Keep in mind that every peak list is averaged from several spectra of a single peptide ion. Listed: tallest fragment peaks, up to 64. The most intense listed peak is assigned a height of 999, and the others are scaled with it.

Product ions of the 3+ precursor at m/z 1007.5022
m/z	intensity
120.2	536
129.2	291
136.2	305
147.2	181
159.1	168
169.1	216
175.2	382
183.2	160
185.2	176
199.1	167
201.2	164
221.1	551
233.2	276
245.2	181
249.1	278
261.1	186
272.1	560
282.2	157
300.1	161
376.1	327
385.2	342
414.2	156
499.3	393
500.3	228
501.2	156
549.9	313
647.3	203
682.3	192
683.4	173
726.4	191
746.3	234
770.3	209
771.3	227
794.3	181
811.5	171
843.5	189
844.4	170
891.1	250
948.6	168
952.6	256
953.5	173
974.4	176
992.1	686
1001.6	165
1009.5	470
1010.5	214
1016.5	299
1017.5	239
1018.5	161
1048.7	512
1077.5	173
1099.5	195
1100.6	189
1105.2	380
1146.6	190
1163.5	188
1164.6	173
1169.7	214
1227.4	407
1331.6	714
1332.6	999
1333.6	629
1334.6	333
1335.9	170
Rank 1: TFTSMDELISDYETGALHPADVKPALAK
Match probability: 99%
Elemental formula: C134H210N32O45S | Monoisotopic mass: 3019.4849 Da | Intensity explained: 36% | Order not shown by the fragments: T1-F2, T3-M5, Y12-L17, P19-D21, V22-K23, P24-A27
Fragment assignments:
ion	m/z
y1	147.2
y5	499.3
y7	726.4
y10	1009.5
y11	1146.6
y17 2+	891.1
y18 2+	948.6
y19 2+	992.1
y20 2+	1048.7
y21 2+	1105.2
y22 2+	1169.7
y23 2+	1227.4
b2	249.1
y2-NH3	201.2
b7-H2O	794.3
a2	221.1
p-H2O 3+	1001.6
imm. F	120.2
imm. Y	136.2
y10 isotope	1010.5

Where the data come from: Sample: Zea mays. Tandem mass spectra were obtained by HCD. Fragment masses are of low resolution, good to about 0.5 m/z.